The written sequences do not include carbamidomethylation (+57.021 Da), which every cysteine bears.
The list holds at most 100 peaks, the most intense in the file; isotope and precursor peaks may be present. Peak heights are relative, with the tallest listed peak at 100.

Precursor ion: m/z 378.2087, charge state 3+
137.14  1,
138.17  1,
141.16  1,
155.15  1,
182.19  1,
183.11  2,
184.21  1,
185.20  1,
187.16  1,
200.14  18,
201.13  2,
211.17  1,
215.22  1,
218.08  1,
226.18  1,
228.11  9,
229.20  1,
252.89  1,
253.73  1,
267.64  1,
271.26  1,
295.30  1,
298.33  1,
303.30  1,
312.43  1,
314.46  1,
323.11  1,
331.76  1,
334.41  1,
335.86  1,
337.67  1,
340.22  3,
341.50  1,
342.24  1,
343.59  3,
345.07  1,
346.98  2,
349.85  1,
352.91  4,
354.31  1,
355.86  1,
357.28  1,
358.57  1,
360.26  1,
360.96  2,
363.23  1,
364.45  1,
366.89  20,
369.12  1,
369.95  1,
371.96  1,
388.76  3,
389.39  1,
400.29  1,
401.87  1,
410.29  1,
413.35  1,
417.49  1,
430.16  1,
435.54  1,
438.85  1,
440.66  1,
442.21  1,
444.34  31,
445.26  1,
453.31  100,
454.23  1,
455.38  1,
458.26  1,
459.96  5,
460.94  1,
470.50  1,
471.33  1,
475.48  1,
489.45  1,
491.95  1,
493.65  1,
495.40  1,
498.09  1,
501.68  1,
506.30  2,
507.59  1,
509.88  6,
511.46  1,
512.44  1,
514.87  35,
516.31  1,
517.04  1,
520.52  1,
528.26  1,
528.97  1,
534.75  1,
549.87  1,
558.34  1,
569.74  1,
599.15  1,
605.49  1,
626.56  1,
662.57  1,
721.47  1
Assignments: 453.31 -> y8++, 444.34 -> y8-H2O++, 200.14 -> a2+, 228.11 -> b2+, 509.88 -> y9++, 388.76 -> y7++, 506.30 -> y4+
What it could be:
1. NIENGVAHIR[Label:13C(6)15N(4)] - near certain
Elemental formula: C41[13C]6H79N13[15N]4O15; Calculated mass: 1131.6024 Da; Intensity explained: 63%; Bond coverage: 4 of 9; Source protein: Small ribosomal subunit protein uS11 (rpsK, A6QJ67); Protein's organism: Staphylococcus aureus; Order taken from the database: N4-V6, A7-R10

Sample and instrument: Species of origin: Staphylococcus aureus subsp. aureus str. Newman. The proteins underwent trypsin digestion. The peptide ions were fragmented by CID. MS2 resolution: low (0.5 m/z tolerance).